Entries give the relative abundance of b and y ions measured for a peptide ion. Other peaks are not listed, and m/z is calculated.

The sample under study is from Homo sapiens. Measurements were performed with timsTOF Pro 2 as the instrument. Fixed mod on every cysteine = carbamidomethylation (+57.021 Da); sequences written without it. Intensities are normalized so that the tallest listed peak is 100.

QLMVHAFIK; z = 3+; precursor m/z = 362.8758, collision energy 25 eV
308.184:98% [y5++]
407.265:79% [y3+]
478.302:100% [y4+]
615.361:60% [y5+]
714.430:56% [y6+]

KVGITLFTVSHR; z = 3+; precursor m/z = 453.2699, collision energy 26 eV
249.643:59% [y4++]
373.701:71% [y6++]
398.276:44% [b4+]
399.210:95% [y3+]
430.766:59% [b8++]
480.767:34% [y8++]
498.278:49% [y4+]
499.324:33% [b5+]
565.819:44% [y10++]
592.345:3% [b11++]
599.326:100% [y5+]
612.408:46% [b6+]
746.394:61% [y6+]
759.476:26% [b7+]
860.524:27% [b8+]
960.526:30% [y8+]

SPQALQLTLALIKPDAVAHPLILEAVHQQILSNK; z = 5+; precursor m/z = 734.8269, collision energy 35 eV
185.092:63% [b2+]
348.188:100% [y3+]
484.270:6% [y8++]
497.272:58% [b5+]
574.356:40% [y5+]
625.330:52% [b6+]
633.844:83% [y11++]
690.386:66% [y12++]
702.414:42% [y6+]
738.414:40% [b7+]
803.470:75% [y14++]
830.473:21% [y7+]
839.462:19% [b8+]
916.038:74% [b18++]
952.546:57% [b9+]
967.532:58% [y8+]
1023.583:42% [b10+]
1066.600:62% [y9+]
1137.637:42% [y10+]

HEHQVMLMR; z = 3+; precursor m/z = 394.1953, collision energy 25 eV
266.617:100% [b4++]
267.109:51% [b2+]
306.159:48% [y2+]
404.168:76% [b3+]
419.243:52% [y3+]
532.226:29% [b4+]
550.284:53% [y4+]
631.295:60% [b5+]
649.352:85% [y5+]
762.335:29% [b6+]
777.411:48% [y6+]

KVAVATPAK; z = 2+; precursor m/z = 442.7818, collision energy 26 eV
315.203:60% [y3+]
416.250:96% [y4+]
469.313:68% [b5+]
487.287:87% [y5+]
570.361:80% [b6+]
586.356:73% [y6+]
657.393:96% [y7+]
738.451:100% [b8+]
756.461:42% [y8+]

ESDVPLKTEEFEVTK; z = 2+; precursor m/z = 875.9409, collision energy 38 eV
332.109:100% [b3+]
431.177:90% [b4+]
623.340:100% [y5+]
641.314:81% [b6+]
769.409:58% [b7+]
881.425:60% [y7+]
982.473:98% [y8+]
1110.568:12% [y9+]
1320.705:51% [y11+]
1503.721:83% [b13+]

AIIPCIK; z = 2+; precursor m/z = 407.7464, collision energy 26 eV
260.197:10% [y2+]
420.228:46% [y3+]
517.280:100% [y4+]
555.296:26% [b5+]
630.364:41% [y5+]
743.448:30% [y6+]

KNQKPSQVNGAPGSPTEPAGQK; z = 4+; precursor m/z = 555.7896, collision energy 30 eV
332.193:94% [y3+]
499.299:58% [b4+]
500.283:90% [y5+]
512.780:40% [b9++]
576.810:63% [b11++]
653.847:100% [b13++]
683.383:33% [b6+]
705.355:59% [y15++]
730.373:25% [y7+]
827.426:36% [y8+]
1068.532:63% [y11+]

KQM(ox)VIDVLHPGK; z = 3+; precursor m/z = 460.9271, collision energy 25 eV
301.187:49% [y3+]
383.216:17% [y7++]
404.196:57% [b3+]
438.246:17% [y4+]
503.265:100% [b4+]
551.330:51% [y5+]
616.349:54% [b5+]
650.398:41% [y6+]
731.376:32% [b6+]
765.425:93% [y7+]
830.444:88% [b7+]
943.528:41% [b8+]